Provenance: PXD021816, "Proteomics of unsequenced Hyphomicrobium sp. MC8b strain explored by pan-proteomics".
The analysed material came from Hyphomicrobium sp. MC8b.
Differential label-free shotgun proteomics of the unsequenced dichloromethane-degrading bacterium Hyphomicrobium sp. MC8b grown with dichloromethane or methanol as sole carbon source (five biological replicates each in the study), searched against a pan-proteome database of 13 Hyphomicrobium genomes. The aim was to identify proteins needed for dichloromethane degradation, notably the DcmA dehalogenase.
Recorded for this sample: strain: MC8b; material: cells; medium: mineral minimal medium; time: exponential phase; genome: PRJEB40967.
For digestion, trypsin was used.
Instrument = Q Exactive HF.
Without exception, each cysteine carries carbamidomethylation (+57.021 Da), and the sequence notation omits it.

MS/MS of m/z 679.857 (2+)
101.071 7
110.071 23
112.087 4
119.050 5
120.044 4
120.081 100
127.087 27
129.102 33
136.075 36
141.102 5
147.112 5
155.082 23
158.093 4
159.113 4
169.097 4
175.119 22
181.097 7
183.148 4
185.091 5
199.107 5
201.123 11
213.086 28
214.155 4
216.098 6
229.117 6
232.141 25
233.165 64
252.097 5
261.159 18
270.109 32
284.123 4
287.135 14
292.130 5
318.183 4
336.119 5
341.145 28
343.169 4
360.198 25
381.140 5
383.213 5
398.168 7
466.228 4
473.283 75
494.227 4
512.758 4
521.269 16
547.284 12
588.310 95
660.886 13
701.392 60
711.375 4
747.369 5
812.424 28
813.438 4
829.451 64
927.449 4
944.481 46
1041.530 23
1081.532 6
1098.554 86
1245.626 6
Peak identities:
mz,ion
175.119,y_1
232.141,y_2
360.198,y_3
473.283,y_4
588.310,y_5
701.392,y_6
829.451,y_7
944.481,y_8
1041.530,y_9
521.269,y_9++
1098.554,y_10
1245.626,y_11
261.159,b_2
318.183,b_3
158.093,y_1-NH3
343.169,y_3-NH3
812.424,y_7-NH3
927.449,y_8-NH3
512.758,y_9-NH3++
1081.532,y_10-NH3
233.165,a_2
127.087,int(GP-CO)
155.082,int(GP)
185.091,int(PD-CO)
201.123,int(ID-CO)
213.086,int(PD)
229.117,int(ID)
270.109,int(GPD)
341.145,int(PDQ)
398.168,int(GPDQ)
101.071,Imm-Q
112.087,Imm-R-NH3
120.081,Imm-F
Rank 1: IFGPDQIDIQGR (0.99)
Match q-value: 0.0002